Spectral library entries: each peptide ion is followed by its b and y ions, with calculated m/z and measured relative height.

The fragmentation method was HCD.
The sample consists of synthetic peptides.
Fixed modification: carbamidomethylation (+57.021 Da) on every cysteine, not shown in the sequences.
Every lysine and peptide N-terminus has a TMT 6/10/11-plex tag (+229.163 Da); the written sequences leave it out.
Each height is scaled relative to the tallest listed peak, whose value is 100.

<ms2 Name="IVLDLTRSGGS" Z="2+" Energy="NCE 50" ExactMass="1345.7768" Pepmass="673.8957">
<Mz>106.050 163.071 220.093 307.125 343.254 442.323 463.226 555.407 564.274 670.434 677.358 783.518 792.385 905.469 1004.537</Mz>
<rel>10 11 4 7 69 50 8 15 7 100 37 8 3 4 7</rel>
<annotation>"y1" "y2" "y3" "y4" "b1" "b2" "y5" "b3" "y6" "b4" "y7" "b5" "y8" "y9" "y10"</annotation>
</ms2>

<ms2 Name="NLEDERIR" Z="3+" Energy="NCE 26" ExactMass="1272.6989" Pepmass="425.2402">
<Mz>175.119 222.656 287.177 344.213 344.690 457.297 493.759 550.301 586.340 701.367 830.409</Mz>
<rel>3 4 100 3 6 4 3 1 4 42 1</rel>
<annotation>"y1" "y3^2" "y4^2" "b1" "y5^2" "b2" "b6^2" "b7^2" "b3" "b4" "b5"</annotation>
</ms2>

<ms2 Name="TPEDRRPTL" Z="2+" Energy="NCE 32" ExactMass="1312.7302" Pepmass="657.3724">
<Mz>330.202 331.218 486.303 492.267 492.775 557.313 591.825 642.405 672.340 757.432 828.441 983.527 984.542</Mz>
<rel>5 22 9 10 33 14 20 89 100 7 3 8 6</rel>
<annotation>"y3" "b1" "y4" "y8^2" "b6^2" "b3" "b8^2" "y5" "b4" "y6" "b5" "y8" "b6"</annotation>
</ms2>

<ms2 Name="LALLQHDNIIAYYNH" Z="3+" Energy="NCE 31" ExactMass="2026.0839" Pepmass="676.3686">
<Mz>156.077 270.120 343.254 414.291 433.183 453.292 510.806 527.375 567.827 596.246 624.369 630.294 640.460 667.283 680.911 716.430 768.518 780.367 797.961 879.493 893.452 905.577 936.514 1007.495 1020.604 1122.521 1259.580</Mz>
<rel>68 30 4 7 15 15 60 28 100 13 91 13 30 21 41 55 39 19 14 3 4 2 5 6 1 6 2</rel>
<annotation>"y1" "y2" "b1" "b2" "y3" "b6^2" "b7^2" "b3" "b8^2" "y4" "b9^2" "y10^2" "b4" "y5" "b10^2" "b11^2" "b5" "y6" "b12^2" "b13^2" "y7" "b6" "b14^2" "y8" "b7" "y9" "y10"</annotation>
</ms2>

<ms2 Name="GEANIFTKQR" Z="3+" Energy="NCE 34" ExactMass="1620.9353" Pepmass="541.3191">
<Mz>175.119 287.192 303.178 330.721 381.245 416.234 454.779 487.271 511.321 568.343 601.314 603.861 660.390 668.383 714.398 724.419 761.483 861.467 908.552</Mz>
<rel>46 4 7 5 8 24 13 19 10 6 100 33 35 8 50 59 11 8 9</rel>
<annotation>"y1" "b1" "y2" "y3^2" "y4^2" "b2" "y5^2" "b3" "y6^2" "y7^2" "b4" "y8^2" "b8^2" "y9^2" "b5" "b9^2" "y4" "b6" "y5"</annotation>
</ms2>

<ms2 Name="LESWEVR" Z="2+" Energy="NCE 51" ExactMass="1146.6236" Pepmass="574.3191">
<Mz>175.119 274.187 343.254 403.230 472.297 559.329 589.309 676.341 745.408 805.384 874.451</Mz>
<rel>100 60 34 3 66 48 2 8 7 2 2</rel>
<annotation>"y1" "y2" "b1" "y3" "b2" "b3" "y4" "y5" "b4" "y6" "b5"</annotation>
</ms2>

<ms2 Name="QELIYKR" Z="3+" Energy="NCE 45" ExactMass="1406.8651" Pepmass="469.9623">
<Mz>175.119 266.692 348.224 358.229 404.766 461.308 487.271 525.829 600.355 695.440 713.440 808.524 876.503 921.608 1050.651</Mz>
<rel>60 1 2 44 2 4 100 3 42 4 14 3 5 2 4</rel>
<annotation>"y1" "y2^2" "y3^2" "b1" "y4^2" "y5^2" "b2" "y6^2" "b3" "y3" "b4" "y4" "b5" "y5" "y6"</annotation>
</ms2>

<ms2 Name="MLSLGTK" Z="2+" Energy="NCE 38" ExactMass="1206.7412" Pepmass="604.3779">
<Mz>361.211 376.276 474.295 477.323 534.345 561.327 647.429 674.411 731.432 734.461 832.480 847.545</Mz>
<rel>100 42 49 19 70 53 35 21 14 56 9 42</rel>
<annotation>"b1" "y1" "b2" "y2" "y3" "b3" "y4" "b4" "b5" "y5" "b6" "y6"</annotation>
</ms2>